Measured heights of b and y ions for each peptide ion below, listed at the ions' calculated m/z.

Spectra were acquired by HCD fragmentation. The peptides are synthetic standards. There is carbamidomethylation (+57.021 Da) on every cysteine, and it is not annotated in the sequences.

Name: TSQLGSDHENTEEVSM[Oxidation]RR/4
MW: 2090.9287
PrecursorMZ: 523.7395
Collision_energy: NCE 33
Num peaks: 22
175.119 7 y1
189.087 23 b2
317.146 7 b3
332.682 13 y5++
397.203 7 y6++
430.230 2 b4
461.724 3 y7++
468.549 22 y11+++
506.892 10 y12+++
512.248 6 y8++
535.902 18 y13+++
554.909 100 y14+++
569.269 19 y9++
592.604 64 y15+++
633.791 26 y10++
635.290 3 y16+++
664.301 6 y17+++
702.320 28 y11++
759.834 7 y12++
803.350 9 y13++
831.860 53 y14++
888.402 15 y15++

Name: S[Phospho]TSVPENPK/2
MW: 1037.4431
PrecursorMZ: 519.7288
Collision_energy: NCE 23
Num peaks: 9
244.166 2 y2
269.053 11 b2
292.656 1 y5++
356.085 4 b3
358.208 1 y3
455.154 8 b4
584.304 100 y5
683.372 10 y6
770.404 9 y7

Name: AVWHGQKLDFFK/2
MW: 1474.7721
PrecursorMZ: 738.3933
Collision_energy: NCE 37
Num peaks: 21
147.113 100 y1
171.113 24 b2
294.181 78 y2
441.250 52 y3
494.251 25 b4
551.273 15 b5
556.277 38 y4
560.301 75 y9++
591.806 7 b10++
653.341 12 y10++
669.361 28 y5
679.331 53 b6
797.456 22 y6
807.426 13 b7
920.510 8 b8
925.514 9 y7
982.536 98 y8
1035.537 26 b9
1119.595 34 y9
1182.605 8 b10
1305.674 8 y10

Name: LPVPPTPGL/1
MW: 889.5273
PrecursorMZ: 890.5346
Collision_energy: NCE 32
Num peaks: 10
211.144 3 b2
286.176 7 y3
310.213 1 b3
387.224 2 y4
407.265 5 b4
484.277 2 y5
581.329 100 y6
605.366 7 b6
680.398 1 y7
777.451 2 y8

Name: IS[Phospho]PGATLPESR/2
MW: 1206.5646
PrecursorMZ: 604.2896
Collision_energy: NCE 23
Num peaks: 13
175.119 3 y1
262.151 7 y2
281.090 36 b2
435.164 3 b4
464.248 100 y9++
488.246 30 y4
506.201 7 b5
547.748 8 y10++
601.330 16 y5
702.378 32 y6
773.415 5 y7
830.437 9 y8
927.489 46 y9

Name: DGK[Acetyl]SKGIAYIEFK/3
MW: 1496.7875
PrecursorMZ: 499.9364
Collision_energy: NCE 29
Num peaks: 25
147.113 18 y1
173.056 7 b2
268.658 7 y4++
294.181 72 y2
343.161 45 b3
350.189 18 y5++
364.701 3 b7++
385.708 8 y6++
400.219 3 b8++
423.224 42 y3
430.193 9 b4
534.808 4 y9++
536.308 94 y4
558.288 4 b5
578.324 36 y10++
615.310 46 b6
663.377 29 y11++
691.888 21 y12++
699.371 90 y5
728.394 39 b7
770.408 100 y6
799.431 32 b8
883.492 2 y7
940.514 27 y8
962.494 8 b9

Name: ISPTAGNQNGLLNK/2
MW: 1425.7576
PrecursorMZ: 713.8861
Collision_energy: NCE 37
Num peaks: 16
147.113 39 y1
201.123 31 b2
261.156 100 y2
374.240 54 y3
487.324 15 y4
544.345 42 y5
613.828 36 y12++
657.344 4 y13++
658.388 44 y6
900.490 26 y8
957.511 78 y9
1028.548 94 y10
1053.532 3 b11
1129.596 61 y11
1226.649 19 y12
1313.681 4 y13

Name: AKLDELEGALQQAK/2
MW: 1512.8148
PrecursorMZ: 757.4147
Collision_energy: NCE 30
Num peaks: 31
147.113 20 y1
200.139 100 b2
218.150 29 y2
313.223 40 b3
346.208 30 y3
428.250 35 b4
464.243 2 b9++
474.267 31 y4
520.785 2 b10++
557.293 24 b5
584.814 4 b11++
587.351 33 y5
648.843 6 b12++
657.849 3 y12++
658.388 15 y6
670.377 27 b6
684.362 4 b13++
715.410 97 y7
721.896 34 y13++
799.420 24 b7
844.452 80 y8
856.441 8 b8
927.478 19 b9
957.536 59 y9
1040.562 15 b10
1086.579 36 y10
1168.621 15 b11
1201.606 71 y11
1296.679 9 b12
1314.690 76 y12
1367.717 6 b13

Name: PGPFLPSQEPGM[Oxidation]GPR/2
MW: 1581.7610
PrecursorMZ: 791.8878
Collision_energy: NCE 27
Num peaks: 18
155.081 3 b2
252.134 2 b3
329.193 1 y3
399.203 21 b4
512.287 49 b5
536.248 4 y10++
592.790 3 y11++
609.340 2 b6
630.303 9 y6
714.851 14 y13++
743.361 4 y14++
759.345 3 y7
887.404 2 y8
953.473 4 b9
974.436 3 y9
1071.489 100 y10
1184.573 8 y11
1331.641 2 y12

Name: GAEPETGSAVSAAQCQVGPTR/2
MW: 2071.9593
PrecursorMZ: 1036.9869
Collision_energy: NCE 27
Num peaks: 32
129.066 2 b2
175.119 3 y1
258.108 2 b3
373.219 6 y3
430.241 27 y4
484.204 3 b5
529.309 5 y5
585.251 7 b6
657.368 5 y6
729.305 6 b8
795.389 3 y16++
800.342 11 b9
817.398 12 y7
899.411 30 b10
908.436 100 y18++
945.457 15 y8
972.958 5 y19++
986.443 4 b11
1016.494 22 y9
1057.480 3 b12
1087.531 17 y10
1128.517 3 b13
1174.563 59 y11
1256.575 3 b14
1273.632 25 y12
1344.669 16 y13
1431.701 10 y14
1488.722 18 y15
1589.770 10 y16
1643.733 4 b17
1718.813 2 y17
1815.865 3 y18

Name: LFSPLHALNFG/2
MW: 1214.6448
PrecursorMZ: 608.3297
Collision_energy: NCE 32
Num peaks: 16
223.108 74 y2
261.160 100 b2
337.151 8 y3
348.192 30 b3
383.716 5 b7++
434.737 11 y8++
497.279 4 b9++
658.331 33 y6
695.388 9 b6
766.425 31 b7
771.415 7 y7
868.468 44 y8
879.509 21 b8
955.500 80 y9
993.552 44 b9
1102.568 15 y10

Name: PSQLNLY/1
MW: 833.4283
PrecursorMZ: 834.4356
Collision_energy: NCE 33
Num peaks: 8
182.081 1 y1
185.092 8 b2
313.151 100 b3
409.208 4 y3
426.235 46 b4
540.278 46 b5
650.351 2 y5
653.362 32 b6